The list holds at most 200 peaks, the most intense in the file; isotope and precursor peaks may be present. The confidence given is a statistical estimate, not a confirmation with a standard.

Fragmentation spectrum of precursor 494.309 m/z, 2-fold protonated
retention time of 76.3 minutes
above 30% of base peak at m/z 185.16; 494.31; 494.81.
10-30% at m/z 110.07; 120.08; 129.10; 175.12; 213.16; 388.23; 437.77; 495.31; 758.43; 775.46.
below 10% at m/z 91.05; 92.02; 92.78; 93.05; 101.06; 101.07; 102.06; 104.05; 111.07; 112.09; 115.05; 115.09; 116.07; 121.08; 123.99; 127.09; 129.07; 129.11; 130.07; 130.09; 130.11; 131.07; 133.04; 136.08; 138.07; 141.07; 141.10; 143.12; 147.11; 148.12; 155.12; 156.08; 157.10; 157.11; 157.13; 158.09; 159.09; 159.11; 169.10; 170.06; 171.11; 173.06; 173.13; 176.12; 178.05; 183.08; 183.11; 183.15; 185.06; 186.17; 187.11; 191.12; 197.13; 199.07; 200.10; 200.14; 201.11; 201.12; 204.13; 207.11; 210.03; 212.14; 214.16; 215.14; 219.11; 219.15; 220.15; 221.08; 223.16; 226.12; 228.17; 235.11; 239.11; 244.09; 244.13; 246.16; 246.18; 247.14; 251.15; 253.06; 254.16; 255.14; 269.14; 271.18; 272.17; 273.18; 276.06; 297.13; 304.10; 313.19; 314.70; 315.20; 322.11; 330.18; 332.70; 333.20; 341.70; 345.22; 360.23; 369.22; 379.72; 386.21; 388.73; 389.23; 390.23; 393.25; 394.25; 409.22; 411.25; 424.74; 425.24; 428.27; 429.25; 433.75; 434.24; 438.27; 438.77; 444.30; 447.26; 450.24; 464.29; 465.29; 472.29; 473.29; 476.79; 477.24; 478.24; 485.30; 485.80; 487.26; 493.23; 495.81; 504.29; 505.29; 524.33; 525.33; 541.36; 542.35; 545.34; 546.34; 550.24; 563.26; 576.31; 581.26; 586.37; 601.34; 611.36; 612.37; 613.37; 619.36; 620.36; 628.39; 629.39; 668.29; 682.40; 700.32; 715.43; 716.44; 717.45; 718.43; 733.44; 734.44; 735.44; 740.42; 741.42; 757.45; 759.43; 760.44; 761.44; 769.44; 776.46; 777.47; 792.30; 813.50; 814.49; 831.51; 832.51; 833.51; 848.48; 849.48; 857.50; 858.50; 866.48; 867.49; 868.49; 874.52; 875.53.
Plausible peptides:
1. LVFSIRPR, probability 0.99
Monoisotopic mass: 986.6025 Da
From protein: Laminin subunit alpha-3 (LAMA3, Q16787)
Position in protein: 3182-3189
Neutral mass: 986.603 Da
Order taken from the database: none
Labelled peaks:
112.09 immonium R-NH3
120.08 immonium F
121.08 immonium F iso1
129.11 immonium R
157.11 y1-H2O
158.09 y1-NH3
173.13 int(SI-CO)
175.12 y1
176.12 y1 iso1
183.11 int(SI-H2O)
185.16 a2
186.17 a2 iso1
201.12 int(SI)
207.11 int(FS-CO)
213.16 b2
214.16 b2 iso1
219.15 int(VF-CO)
220.15 int(VF-CO) iso1
235.11 int(FS)
247.14 int(VF)
254.16 y2-H2O
255.14 y2-NH3
271.18 y4++
272.17 y2
273.18 y2 iso1
314.70 y5++
315.20 y5++ iso1
360.23 b3
379.72 y6-NH3++
388.23 y6++
388.73 y6++ iso1
389.23 y6++ iso2
411.25 y3-NH3
428.27 y3
429.25 b4-H2O
437.77 y7++
438.27 y7++ iso1
438.77 y7++ iso2
447.26 b4
485.30 parent-H2O++
485.80 parent-H2O++ iso1
494.31 parent++
494.81 parent++ iso1
495.31 parent++ iso2
495.81 parent++ iso3
504.29 int(FSIR)
524.33 y4-NH3
525.33 y4-NH3 iso1
541.36 y4
611.36 y5-NH3
612.37 y5-NH3 iso1
613.37 y5-NH3 iso2
628.39 y5
629.39 y5 iso1
757.45 y6-H2O
758.43 y6-NH3
759.43 y6-NH3 iso1
760.44 y6-NH3 iso2
761.44 y6-NH3 iso3
775.46 y6
776.46 y6 iso1
777.47 y6 iso2
813.50 b7
857.50 y7-NH3
858.50 y7-NH3 iso1
874.52 y7
875.53 y7 iso1

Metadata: The sample material stems from Homo sapiens. Enzyme: trypsin. Dissociation method: HCD.